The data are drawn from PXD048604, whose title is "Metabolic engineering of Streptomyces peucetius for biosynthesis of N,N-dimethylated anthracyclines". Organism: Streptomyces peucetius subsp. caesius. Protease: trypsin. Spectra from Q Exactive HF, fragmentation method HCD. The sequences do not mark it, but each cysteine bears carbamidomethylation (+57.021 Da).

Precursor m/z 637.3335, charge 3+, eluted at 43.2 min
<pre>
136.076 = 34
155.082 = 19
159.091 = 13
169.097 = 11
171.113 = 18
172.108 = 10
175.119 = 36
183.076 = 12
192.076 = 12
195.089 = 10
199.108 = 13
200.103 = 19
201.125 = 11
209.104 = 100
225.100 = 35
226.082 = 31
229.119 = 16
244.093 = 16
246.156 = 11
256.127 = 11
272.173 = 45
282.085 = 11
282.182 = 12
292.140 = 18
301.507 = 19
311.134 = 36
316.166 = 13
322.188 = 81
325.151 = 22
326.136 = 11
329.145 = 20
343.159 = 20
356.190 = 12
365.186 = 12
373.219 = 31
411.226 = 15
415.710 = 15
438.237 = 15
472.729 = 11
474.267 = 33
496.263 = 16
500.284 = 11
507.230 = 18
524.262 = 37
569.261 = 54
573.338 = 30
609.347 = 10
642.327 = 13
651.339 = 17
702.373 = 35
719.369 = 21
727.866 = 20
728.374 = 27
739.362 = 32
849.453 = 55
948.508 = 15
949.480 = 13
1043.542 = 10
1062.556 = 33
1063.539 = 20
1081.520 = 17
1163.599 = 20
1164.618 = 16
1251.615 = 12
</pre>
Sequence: QDVIPGHTNVFEVTPTR [very strong, 99%]
Chemical formula: C84H132N24O27; Theoretical neutral mass: 1908.9694 Da; Mass error: +4.9 ppm; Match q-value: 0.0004; Protein: cytochrome-c oxidase (coxB, A0ABY6I3Y4); Protein positions: 234-250; Species: Streptomyces peucetius; Measured neutral mass: 1908.979 Da; Order taken from the database: Q1-D2, P5-H7, P15-T16
Assigned peaks: y1 = 175.119, y3 = 373.219, y4 = 474.267, y5 = 573.338, y6 = 702.373, y7 = 849.453, y8 = 948.508, y9 = 1062.556, y10 = 1163.599, y13^2+ = 727.866, b2 = 244.093, b3 = 343.159, y3-NH3 = 356.190, y11-NH3^2+ = 642.327, y13-NH3^2+ = 719.369, b2-H2O = 226.082, b3-H2O = 325.151, b3-NH3 = 326.136, b4-H2O = 438.237, b7-H2O^2+ = 365.186, b8-H2O^2+ = 415.710, b9-H2O^2+ = 472.729, b10-H2O = 1043.542, internal PGH = 292.140, internal PGHTN = 507.230, y13^2+ iso1 = 728.374